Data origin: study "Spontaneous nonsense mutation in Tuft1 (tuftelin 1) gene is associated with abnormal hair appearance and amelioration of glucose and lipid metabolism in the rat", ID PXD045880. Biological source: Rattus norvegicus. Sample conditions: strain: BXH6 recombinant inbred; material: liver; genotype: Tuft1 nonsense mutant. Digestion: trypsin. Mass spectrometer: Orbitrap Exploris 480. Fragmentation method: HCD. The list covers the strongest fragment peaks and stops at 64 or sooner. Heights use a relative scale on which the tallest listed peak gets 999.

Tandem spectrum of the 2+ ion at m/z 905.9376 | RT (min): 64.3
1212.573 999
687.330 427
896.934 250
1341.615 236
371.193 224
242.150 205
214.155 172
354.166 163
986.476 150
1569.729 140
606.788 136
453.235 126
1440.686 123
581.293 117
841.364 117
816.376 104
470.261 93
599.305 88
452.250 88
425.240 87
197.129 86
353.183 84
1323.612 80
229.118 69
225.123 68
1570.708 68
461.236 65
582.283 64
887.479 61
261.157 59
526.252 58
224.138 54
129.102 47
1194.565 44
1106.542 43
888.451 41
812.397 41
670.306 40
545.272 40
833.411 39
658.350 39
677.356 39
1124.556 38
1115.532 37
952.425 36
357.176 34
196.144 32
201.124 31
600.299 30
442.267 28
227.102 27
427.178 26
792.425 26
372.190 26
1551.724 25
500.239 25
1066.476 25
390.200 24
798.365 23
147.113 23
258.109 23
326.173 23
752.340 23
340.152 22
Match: QLEVEPEGLEPEAENK
Posterior probability: 99%
PTMs: none
Mass error: -1.4 ppm
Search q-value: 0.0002
Protein: Lon protease homolog, mitochondrial (Lonp1, Q924S5)
Neutral mass: 1809.861 Da
Labelled peaks:
| m/z | ion |
|---|---|
| 147.113 | y1 |
| 261.157 | y2 |
| 390.200 | y3 |
| 461.236 | y4 |
| 687.330 | y6 |
| 816.376 | y7 |
| 986.476 | y9 |
| 1212.573 | y11 |
| 606.788 | y11^2+ |
| 1341.615 | y12 |
| 1440.686 | y13 |
| 1569.729 | y14 |
| 242.150 | b2 |
| 371.193 | b3 |
| 470.261 | b4 |
| 599.305 | b5 |
| 1124.556 | b10 |
| 129.102 | y1-H2O |
| 372.190 | y3-H2O |
| 670.306 | y6-NH3 |
| 798.365 | y7-H2O |
| 1194.565 | y11-H2O |
| 1323.612 | y12-H2O |
| 1551.724 | y14-H2O |
| 224.138 | b2-H2O |
| 225.123 | b2-NH3 |
| 353.183 | b3-H2O |
| 354.166 | b3-NH3 |
| 452.250 | b4-H2O |
| 453.235 | b4-NH3 |
| 581.293 | b5-H2O |
| 1106.542 | b10-H2O |
| 214.155 | a2 |
| 442.267 | a4 |
| 896.934 | p-H2O^2+ |
| 201.124 | EV-CO internal |
| 227.102 | EP internal |
| 229.118 | EV internal |
| 326.173 | VEP internal |
| 526.252 | PEGLE internal |